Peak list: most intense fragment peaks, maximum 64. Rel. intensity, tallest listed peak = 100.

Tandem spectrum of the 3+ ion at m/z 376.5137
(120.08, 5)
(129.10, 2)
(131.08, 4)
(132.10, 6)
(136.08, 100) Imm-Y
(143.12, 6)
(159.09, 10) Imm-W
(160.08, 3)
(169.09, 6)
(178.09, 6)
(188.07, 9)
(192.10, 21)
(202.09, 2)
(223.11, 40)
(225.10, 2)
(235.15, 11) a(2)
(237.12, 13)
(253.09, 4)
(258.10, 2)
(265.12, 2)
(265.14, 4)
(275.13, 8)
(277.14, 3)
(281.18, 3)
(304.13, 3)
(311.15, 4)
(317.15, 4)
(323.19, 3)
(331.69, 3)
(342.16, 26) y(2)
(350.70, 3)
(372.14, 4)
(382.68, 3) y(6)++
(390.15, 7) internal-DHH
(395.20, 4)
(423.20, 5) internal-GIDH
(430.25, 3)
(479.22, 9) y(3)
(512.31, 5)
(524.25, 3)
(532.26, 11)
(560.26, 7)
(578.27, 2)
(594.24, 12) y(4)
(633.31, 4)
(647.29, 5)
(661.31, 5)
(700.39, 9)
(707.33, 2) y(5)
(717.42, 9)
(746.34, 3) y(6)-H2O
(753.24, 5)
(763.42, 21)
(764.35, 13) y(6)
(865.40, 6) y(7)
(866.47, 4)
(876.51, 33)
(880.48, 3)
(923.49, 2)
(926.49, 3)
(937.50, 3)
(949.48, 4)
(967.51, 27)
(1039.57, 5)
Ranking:
* VYTGIDHHW (99%)
Mods: none; Molecular formula: C53H70N14O14; Calculated monoisotopic mass: 1126.5196 Da; Mass error: -0.3 ppm; Intensity explained: 37%; Protein match: DDB1- and CUL4-associated factor 13 (DCAF13, Q9NV06); Position in protein: 158-166; Protein's organism: Homo sapiens; Observed mass: 1126.519 Da

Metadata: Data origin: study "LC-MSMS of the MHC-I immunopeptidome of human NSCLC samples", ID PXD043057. The biological material was derived from Homo sapiens. The peptides went into the measurement without being digested by a protease. Spectra were acquired on orbitrap.